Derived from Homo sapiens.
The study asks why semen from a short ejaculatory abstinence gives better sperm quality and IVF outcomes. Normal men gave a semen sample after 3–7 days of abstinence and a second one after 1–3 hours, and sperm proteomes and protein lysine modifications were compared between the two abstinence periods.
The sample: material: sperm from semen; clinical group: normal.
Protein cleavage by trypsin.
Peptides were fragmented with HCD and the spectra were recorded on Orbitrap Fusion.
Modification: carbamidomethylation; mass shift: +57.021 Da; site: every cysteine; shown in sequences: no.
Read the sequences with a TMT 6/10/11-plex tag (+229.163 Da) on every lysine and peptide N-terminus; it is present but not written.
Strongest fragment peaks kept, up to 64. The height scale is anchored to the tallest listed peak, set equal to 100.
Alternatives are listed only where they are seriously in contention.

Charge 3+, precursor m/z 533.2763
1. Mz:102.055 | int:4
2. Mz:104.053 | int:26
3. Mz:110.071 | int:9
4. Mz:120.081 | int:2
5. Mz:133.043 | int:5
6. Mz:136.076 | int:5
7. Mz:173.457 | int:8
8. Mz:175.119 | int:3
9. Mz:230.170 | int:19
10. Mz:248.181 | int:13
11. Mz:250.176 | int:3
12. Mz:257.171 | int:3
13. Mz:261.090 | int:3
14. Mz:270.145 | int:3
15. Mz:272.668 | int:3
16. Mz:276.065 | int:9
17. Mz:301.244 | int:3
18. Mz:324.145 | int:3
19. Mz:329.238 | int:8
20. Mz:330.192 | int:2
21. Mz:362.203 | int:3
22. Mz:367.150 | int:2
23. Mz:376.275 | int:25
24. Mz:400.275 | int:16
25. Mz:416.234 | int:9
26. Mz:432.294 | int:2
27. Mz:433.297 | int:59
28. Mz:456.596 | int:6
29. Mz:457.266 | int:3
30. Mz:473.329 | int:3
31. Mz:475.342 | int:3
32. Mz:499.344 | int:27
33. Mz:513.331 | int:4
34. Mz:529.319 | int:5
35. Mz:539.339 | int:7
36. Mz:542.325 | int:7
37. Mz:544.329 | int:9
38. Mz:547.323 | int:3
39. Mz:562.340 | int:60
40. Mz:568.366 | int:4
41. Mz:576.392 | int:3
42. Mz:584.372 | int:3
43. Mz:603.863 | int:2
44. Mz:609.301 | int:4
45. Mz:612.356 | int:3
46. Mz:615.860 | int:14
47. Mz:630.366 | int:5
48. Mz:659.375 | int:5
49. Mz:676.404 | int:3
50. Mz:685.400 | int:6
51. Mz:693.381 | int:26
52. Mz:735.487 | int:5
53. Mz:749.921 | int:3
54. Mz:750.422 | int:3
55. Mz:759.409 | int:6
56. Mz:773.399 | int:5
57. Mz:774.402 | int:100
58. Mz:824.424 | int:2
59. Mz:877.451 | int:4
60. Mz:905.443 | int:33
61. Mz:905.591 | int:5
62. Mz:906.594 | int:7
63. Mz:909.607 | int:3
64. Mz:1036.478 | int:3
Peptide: VAVCDMMEGK
Match probability: 0.99
PTMs: only the fixed ones
Elemental formula: C61[13C]8H118N14[15N]2O20S3
Theoretical neutral mass: 1596.8080 Da
Precursor mass error: -0.6 ppm
Intensity explained: 70%
Backbone bonds with an ion: 9 of 9
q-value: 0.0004
Observed mass: 1596.807 Da
Order not fixed by the main ion series: none
Interpreted peaks: 774.402 b5 | 562.340 y3 | 433.297 y2 | 905.443 b6 | 499.344 b3 | 693.381 y4 | 104.053 imm(M) | 376.275 y1 | 230.170 cleaved tag | 400.275 b2 | 276.065 internal-CD | 544.329 y3-H2O | 329.238 b1 | 659.375 b4 | 133.043 imm(C(cam)) | 877.451 a6 | 102.055 imm(E) | 301.244 a1 | 261.090 internal-ME | 1036.478 b7 | 272.668 y3-H2O 2+ | 824.424 y5